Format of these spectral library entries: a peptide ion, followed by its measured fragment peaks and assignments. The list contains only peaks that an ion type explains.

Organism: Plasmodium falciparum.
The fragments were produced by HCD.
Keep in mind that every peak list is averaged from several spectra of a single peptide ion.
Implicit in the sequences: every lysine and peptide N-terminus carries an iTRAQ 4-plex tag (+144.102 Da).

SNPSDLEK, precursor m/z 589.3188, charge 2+
145.108 [33] intact tag
204.145 [13] a1
232.141 [27] b1
291.216 [100] y1
300.120 [7] internal PSD
318.190 [9] a2
328.174 [4] b2-H2O
346.185 [28] b2
402.248 [14] y2-H2O
416.732 [4] y6²⁺
420.259 [27] y2
443.238 [4] b3
530.271 [4] b4
533.343 [62] y3
580.318 [17] precursor-H2O²⁺
645.298 [37] b5
648.371 [15] y4
735.403 [14] y5
758.383 [6] b6
814.445 [6] y6-H2O
832.456 [66] y6
887.425 [7] b7
946.497 [15] y7
Probability: 0.99

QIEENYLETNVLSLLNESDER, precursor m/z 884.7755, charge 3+
102.055 [12] imm E
136.076 [85] imm Y
145.109 [14] intact tag
175.120 [28] y1
201.124 [12] internal LS
216.098 [19] internal TN
228.135 [14] internal LN
243.135 [20] internal IE
244.094 [14] internal EN
304.163 [62] y2
506.222 [18] y4
515.297 [18] b3
644.339 [17] b4
749.308 [40] y6
758.383 [72] b5
862.393 [44] y7
893.453 [11] a6
921.447 [100] b6
975.475 [20] y8
1034.530 [32] b7
1062.509 [56] y9
1163.573 [22] b8
1175.593 [51] y10
Probability: 0.99

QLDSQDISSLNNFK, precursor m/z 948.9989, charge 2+
145.107 [55] intact tag
201.122 [10] internal IS
228.133 [12] internal LN
229.094 [17] internal NN
244.092 [11] internal QD
245.171 [17] a1
273.167 [64] b1
291.213 [100] y1
386.251 [18] b2
438.282 [42] y2
484.251 [11] b3-NH3
501.277 [71] b3
552.325 [29] y3
570.298 [9] b4-H2O
666.368 [35] y4
716.369 [12] b5
779.453 [12] y5
814.370 [11] b6-NH3
831.395 [55] b6
866.485 [16] y6
936.497 [9] y7-NH3
940.493 [22] precursor-NH3²⁺
944.485 [12] b7
953.517 [27] y7
1066.599 [16] y8
1181.633 [12] y9
1396.728 [13] y11
Probability: 0.99

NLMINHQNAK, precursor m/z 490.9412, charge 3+
145.108 [28] intact tag
259.152 [15] b1
291.215 [88] y1
362.251 [69] y2
371.209 [13] y5²⁺
372.236 [33] b2
434.234 [12] b6²⁺
459.268 [35] y3-NH3
475.280 [14] a3
476.294 [100] y3
485.265 [43] precursor-NH3³⁺
498.264 [19] b7²⁺
503.277 [63] b3
586.342 [19] y4-H2O
587.326 [73] y4-NH3
604.353 [35] y4
616.360 [53] b4
730.402 [66] b5
Probability: 0.99